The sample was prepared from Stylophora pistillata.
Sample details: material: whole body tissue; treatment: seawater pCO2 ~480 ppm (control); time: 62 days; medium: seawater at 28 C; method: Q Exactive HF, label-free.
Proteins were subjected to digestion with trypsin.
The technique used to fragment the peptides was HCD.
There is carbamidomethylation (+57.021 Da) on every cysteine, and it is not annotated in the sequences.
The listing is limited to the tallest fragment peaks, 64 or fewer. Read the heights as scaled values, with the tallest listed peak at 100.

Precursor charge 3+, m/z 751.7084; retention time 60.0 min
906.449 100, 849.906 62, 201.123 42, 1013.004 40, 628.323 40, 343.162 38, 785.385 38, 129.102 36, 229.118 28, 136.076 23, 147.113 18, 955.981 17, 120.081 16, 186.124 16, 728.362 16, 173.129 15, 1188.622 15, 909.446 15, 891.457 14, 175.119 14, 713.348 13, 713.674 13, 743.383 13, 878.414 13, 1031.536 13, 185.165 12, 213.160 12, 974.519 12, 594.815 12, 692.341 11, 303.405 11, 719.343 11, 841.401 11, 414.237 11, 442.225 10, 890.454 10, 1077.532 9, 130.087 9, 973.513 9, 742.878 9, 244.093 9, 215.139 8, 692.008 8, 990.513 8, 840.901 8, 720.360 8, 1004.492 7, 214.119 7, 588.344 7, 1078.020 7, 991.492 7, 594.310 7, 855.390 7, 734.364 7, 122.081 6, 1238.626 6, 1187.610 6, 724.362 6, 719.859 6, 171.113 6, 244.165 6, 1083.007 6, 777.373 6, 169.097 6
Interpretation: VENVLENAEPSPDRDALQTR (prob. 0.99)
Modified residues: none | Chemical formula: C93H153N29O36 | Calculated monoisotopic mass: 2252.1033 Da | Precursor error: +0.0 ppm | Intensity explained: 55% | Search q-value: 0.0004 | Protein match: Microtubule-actin cross-linking factor 1, isoforms 1/2/3/5 (MACF1, A0A2B4SNH0) | Protein positions: 6714-6733 | Organism: Stylophora pistillata
Interpreted peaks: y1 = 175.119, y5 = 588.344, y11(2+) = 628.323, y13(2+) = 728.362, y14(2+) = 785.385, y15(2+) = 849.906, y16(2+) = 906.449, y17(2+) = 955.981, y18(2+) = 1013.004, y19(2+) = 1077.532, b2 = 229.118, b3 = 343.162, y15-18(2+) = 840.901, y15-17(2+) = 841.401, y18-17(2+) = 1004.492, a2 = 201.123, VL-28 internal = 185.165, NV-28 internal = 186.124, VL internal = 213.160, NV internal = 214.119, EN internal = 244.093, ALQT internal = 414.237